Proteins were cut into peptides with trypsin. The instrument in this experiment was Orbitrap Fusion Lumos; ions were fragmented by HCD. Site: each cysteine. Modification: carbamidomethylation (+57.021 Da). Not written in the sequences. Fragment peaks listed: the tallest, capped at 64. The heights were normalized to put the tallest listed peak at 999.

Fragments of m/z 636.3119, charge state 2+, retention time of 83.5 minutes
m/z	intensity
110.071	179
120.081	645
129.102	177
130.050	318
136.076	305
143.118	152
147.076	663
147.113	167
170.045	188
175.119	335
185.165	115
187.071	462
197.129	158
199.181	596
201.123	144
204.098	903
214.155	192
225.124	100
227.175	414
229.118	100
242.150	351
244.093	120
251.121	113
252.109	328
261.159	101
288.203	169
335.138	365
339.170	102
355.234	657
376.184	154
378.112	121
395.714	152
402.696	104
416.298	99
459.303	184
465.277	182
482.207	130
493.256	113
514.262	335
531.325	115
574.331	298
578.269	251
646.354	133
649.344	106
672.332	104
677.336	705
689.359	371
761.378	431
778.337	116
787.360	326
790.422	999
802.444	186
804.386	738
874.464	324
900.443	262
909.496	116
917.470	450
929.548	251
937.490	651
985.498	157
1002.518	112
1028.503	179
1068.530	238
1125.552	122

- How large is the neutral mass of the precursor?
  That works out to 1270.609 Da: (m/z − 1.00728) × 2.

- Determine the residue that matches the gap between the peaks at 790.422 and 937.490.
  The interval measures 147.068 and matches phenylalanine (F), residue mass 147.068.

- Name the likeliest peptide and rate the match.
  HNPTGAVLFMGQ
Estimated confidence: 0.99
Next best: none close

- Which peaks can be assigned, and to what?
  110.071 H immonium, 120.081 F immonium, 130.050 y1-NH3, 147.076 y1, 187.071 y2-NH3, 204.098 y2, 252.109 b2, 261.159 int LF, 335.138 y3, 339.170 b7 2+, 395.714 b8 2+, 482.207 y4, 578.269 b6, 649.344 a7, 677.336 b7, 790.422 b8, 909.496 a9, 937.490 b9, 1068.530 b10, 1125.552 b11